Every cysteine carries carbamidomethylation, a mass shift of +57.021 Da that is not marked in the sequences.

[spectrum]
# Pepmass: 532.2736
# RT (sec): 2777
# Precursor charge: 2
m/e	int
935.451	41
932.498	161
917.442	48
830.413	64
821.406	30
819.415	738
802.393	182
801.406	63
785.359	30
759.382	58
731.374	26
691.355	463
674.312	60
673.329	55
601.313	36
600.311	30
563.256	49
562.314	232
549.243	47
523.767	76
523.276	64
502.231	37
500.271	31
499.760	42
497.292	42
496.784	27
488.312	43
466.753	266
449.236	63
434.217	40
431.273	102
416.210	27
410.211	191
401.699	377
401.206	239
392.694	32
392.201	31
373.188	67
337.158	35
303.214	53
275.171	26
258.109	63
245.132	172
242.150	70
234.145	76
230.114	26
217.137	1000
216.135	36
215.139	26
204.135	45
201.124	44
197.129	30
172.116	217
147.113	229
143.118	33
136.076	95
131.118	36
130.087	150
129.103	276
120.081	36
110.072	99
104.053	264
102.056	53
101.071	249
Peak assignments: 147.113 [y(1)]; 303.214 [y(2)]; 431.273 [y(3)]; 562.314 [y(4)]; 691.355 [y(5)]; 819.415 [y(6)]; 410.211 [y(6)²⁺]; 932.498 [y(7)]; 466.753 [y(7)²⁺]; 245.132 [b(2)]; 373.188 [b(3)]; 502.231 [b(4)]; 917.442 [b(7)]; 129.103 [y(1)-H2O]; 130.087 [y(1)-NH3]; 801.406 [y(6)-H2O]; 802.393 [y(6)-NH3]; 401.206 [y(6)-H2O²⁺]; 401.699 [y(6)-NH3²⁺]; 217.137 [a(2)]; 230.114 [internal QE-CO]; 242.150 [internal LQ]; 258.109 [internal QE]; 416.210 [internal MQR]; 101.071 [immonium Q]; 102.056 [immonium E]; 104.053 [immonium M]
Proposed sequence: MLQEMQRK, firm
Calculated monoisotopic mass: 1062.5314 Da
Precursor error: +1.2 ppm
Matched intensity: 76%
Bond coverage: 7 of 7
Taxon: Homo sapiens
Precursor neutral mass: 1062.533 Da
Order taken from the database: none

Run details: The material is from Homo sapiens. The sample: method: Q Exactive, LC-MS/MS. The peptides come from proteins digested with trypsin. Method used for fragmentation: HCD.